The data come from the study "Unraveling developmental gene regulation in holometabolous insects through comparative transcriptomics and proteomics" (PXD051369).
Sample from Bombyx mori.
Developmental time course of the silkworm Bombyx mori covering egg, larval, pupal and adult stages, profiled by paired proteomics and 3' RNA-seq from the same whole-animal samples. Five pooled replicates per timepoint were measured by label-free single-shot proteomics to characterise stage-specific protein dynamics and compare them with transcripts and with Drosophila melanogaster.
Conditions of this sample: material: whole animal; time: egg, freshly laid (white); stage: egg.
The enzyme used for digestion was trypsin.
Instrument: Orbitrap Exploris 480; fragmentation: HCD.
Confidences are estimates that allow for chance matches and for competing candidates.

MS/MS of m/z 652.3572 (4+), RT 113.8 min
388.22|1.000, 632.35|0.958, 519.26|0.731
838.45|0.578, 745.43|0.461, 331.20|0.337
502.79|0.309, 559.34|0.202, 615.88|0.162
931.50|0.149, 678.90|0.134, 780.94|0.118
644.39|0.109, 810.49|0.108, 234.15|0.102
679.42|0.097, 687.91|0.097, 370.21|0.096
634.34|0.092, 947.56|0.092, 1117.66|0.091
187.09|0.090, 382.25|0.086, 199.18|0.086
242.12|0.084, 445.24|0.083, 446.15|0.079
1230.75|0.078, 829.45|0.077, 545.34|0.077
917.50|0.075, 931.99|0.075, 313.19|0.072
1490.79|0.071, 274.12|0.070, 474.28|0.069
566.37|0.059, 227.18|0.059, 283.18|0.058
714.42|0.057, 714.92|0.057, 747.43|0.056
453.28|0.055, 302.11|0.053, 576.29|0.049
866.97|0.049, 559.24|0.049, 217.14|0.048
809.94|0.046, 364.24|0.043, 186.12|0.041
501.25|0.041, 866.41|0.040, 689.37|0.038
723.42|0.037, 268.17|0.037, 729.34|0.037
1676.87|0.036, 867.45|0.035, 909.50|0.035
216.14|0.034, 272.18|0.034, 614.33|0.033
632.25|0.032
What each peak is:
199.18	LL-CO internal
216.14	y(2)-H2O
227.18	LL internal
234.15	y(2)
242.12	GPS internal
268.17	PVA internal
283.18	b(2)
313.19	y(3)-H2O
331.20	y(3)
364.24	b(3)-H2O
370.21	y(4)-H2O
382.25	b(3)
388.22	y(4)
453.28	b(4)
474.28	b(8)^2
501.25	y(5)-H2O
502.79	b(9)^2
519.26	y(5)
559.34	b(10)^2
566.37	b(5)
614.33	y(6)-H2O
615.88	b(11)^2
632.35	y(6)
644.39	b(12)^2
678.90	b(13)-H2O^2
687.91	b(13)^2
714.42	b(14)-H2O^2
714.92	b(14)-H2O^2 13C
723.42	b(14)^2
745.43	y(7)
780.94	b(15)^2
810.49	b(7)
829.45	b(16)-H2O^2
838.45	b(16)^2
931.50	y(8)
947.56	b(8)
1117.66	b(10)
1230.75	b(11)
Proposed peptide: K(+57.02)PVALLMHGLLGSADDWLLMGPSK
Assignment confidence: 0.85
PTMs: carbamidomethylation on K1; Monoisotopic mass: 2605.3760 Da; Mass error: +9.1 ppm; Bonds covered: 20 of 23; Residues the ladder does not order: K1-P2, L6-M7, S23-K24